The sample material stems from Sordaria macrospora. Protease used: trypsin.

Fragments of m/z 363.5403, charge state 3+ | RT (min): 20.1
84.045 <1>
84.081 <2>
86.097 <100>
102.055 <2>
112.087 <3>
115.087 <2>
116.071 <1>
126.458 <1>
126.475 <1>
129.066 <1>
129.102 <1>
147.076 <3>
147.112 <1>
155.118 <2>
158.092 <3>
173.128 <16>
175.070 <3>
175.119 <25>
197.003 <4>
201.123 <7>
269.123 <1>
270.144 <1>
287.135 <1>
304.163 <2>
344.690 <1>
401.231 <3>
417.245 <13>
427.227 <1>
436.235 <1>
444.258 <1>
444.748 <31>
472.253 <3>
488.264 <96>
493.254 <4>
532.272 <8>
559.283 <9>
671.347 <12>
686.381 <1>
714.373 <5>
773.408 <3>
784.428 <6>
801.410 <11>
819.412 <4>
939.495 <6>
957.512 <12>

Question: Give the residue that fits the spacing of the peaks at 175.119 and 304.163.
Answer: The spacing of 129.044 matches glutamate (E), whose residue mass is 129.043.

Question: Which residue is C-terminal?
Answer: Arginine [R].

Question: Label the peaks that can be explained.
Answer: 86.10 -> L/I immonium, 488.26 -> y8^2, 444.75 -> y7^2, 175.12 -> y1, 173.13 -> a2, 417.25 -> y3, 671.35 -> y5-NH3, 957.51 -> y8-H2O, 532.27 -> y4, 201.12 -> b2, 784.43 -> y6-NH3, 401.23 -> y6^2, 112.09 -> R-NH3 immonium, 158.09 -> y1-NH3, 175.07 -> SS internal, 472.25 -> SLRD internal, 147.08 -> SS-CO internal, 102.06 -> E immonium, 304.16 -> y2, 270.14 -> b3-H2O, 444.26 -> SSLR internal, 84.05 -> E-H2O immonium, 344.69 -> y5^2, 436.24 -> y7-NH3^2, 287.14 -> y2-NH3

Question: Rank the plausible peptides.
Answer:
* LSSLRDIER [99%]